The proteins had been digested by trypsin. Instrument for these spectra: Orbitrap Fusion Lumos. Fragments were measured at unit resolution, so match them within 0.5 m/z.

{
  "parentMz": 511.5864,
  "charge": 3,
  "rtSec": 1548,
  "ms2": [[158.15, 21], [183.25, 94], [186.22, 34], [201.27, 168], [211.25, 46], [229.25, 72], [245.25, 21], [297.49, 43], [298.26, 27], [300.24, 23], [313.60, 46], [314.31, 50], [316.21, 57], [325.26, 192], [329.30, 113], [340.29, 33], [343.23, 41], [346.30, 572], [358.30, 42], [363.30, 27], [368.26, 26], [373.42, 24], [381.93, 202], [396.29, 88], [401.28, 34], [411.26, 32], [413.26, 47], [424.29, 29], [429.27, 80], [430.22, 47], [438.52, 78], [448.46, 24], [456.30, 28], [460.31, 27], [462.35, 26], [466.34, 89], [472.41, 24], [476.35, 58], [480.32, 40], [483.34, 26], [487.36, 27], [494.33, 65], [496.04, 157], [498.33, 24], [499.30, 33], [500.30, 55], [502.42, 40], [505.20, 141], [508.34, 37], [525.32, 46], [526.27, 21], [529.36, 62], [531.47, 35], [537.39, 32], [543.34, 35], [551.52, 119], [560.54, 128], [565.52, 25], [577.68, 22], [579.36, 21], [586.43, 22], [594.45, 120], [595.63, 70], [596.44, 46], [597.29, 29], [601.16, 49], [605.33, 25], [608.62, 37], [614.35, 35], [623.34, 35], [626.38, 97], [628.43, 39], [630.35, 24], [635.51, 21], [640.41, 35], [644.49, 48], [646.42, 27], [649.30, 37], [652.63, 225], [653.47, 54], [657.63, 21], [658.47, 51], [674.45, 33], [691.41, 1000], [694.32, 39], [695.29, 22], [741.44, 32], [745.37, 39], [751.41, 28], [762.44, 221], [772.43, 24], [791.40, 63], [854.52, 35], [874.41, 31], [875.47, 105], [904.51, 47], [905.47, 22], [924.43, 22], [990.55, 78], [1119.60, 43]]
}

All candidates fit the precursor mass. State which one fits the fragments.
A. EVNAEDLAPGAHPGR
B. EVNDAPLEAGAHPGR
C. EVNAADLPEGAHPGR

A fits best.

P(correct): 99%
Identified fragments: 329.30 = y3 | 466.34 = y4 | 537.39 = y5 | 594.45 = y6 | 691.41 = y7 | 346.30 = y7²⁺ | 762.44 = y8 | 381.93 = y8²⁺ | 875.47 = y9 | 990.55 = y10 | 496.04 = y10²⁺ | 1119.60 = y11 | 560.54 = y11²⁺ | 229.25 = b2 | 343.23 = b3 | 543.34 = b5 | 158.15 = y1-NH3 | 551.52 = y11-H2O²⁺ | 325.26 = b3-H2O | 396.29 = b4-H2O | 201.27 = a2